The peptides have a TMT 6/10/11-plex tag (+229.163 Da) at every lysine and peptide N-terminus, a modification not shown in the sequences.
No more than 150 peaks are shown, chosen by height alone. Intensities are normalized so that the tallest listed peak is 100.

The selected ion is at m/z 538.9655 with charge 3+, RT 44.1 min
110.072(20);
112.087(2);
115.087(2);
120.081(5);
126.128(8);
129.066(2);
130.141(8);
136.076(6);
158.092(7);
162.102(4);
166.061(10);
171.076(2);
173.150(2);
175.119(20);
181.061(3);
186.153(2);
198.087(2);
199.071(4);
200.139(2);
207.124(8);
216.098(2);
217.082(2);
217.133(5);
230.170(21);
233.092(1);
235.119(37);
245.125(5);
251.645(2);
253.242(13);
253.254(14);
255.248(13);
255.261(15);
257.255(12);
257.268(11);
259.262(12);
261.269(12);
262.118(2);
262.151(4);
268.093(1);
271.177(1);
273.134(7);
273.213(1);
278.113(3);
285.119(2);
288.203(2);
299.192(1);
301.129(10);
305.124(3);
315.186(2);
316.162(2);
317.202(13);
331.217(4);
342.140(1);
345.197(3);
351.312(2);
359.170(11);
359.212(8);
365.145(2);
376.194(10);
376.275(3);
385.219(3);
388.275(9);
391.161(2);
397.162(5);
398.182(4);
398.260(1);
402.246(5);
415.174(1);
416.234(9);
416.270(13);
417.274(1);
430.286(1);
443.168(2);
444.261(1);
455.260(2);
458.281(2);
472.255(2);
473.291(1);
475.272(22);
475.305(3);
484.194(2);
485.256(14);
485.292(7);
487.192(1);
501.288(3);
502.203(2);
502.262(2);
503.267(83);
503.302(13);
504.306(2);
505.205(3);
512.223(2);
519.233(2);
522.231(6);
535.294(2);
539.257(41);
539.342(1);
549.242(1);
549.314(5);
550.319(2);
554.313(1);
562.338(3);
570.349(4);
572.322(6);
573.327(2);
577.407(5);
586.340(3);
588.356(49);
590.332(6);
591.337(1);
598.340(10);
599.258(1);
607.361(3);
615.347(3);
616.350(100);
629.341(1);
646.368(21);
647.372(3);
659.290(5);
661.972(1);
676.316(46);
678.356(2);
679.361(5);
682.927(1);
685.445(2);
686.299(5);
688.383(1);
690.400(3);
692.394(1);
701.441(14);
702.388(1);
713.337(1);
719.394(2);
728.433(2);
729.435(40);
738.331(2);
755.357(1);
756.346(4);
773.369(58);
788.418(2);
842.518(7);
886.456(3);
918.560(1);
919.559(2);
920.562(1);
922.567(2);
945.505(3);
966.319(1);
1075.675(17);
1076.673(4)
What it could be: {"EGSLLLPHYNSR": "50%", "EGSILLPHYNSR": "50%"}
Precursor neutral mass: 1613.875 Da
Marked peaks (first sequence): 110.072 is H immonium; 112.087 is R-NH3 immonium; 126.128 is reporter; 130.141 is reporter; 136.076 is Y immonium; 158.092 is y1-NH3; 175.119 is y1; 207.124 is internal PH-CO; 230.170 is tag ion; 235.119 is internal PH; 245.125 is y2-NH3; 262.151 is y2; 273.134 is internal HY-CO; 278.113 is internal YN; 301.129 is internal HY; 331.217 is a1; 359.170 is y3-NH3; 359.212 is b1; 365.145 is internal YNS; 376.194 is y3; 398.182 is internal PHY; 415.174 is internal HYN; 416.234 is b2; 475.272 is a3; 485.256 is b3-H2O; 502.203 is internal HYNS; 503.267 is b3; 512.223 is internal PHYN; 522.231 is y4-NH3; 588.356 is a4; 598.340 is b4-H2O; 599.258 is internal PHYNS; 616.350 is b4; 659.290 is y5-NH3; 676.316 is y5; 701.441 is a5; 729.435 is b5; 755.357 is y6-H2O; 756.346 is y6-NH3; 773.369 is y6; 842.518 is b6; 886.456 is y7

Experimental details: The origin of the sample is Lathyrus oleraceus subsp. oleraceus. The sample: material: seed protein isolate. Enzyme used for proteolysis: trypsin. The mass spectrometer used for acquisition was Q Exactive.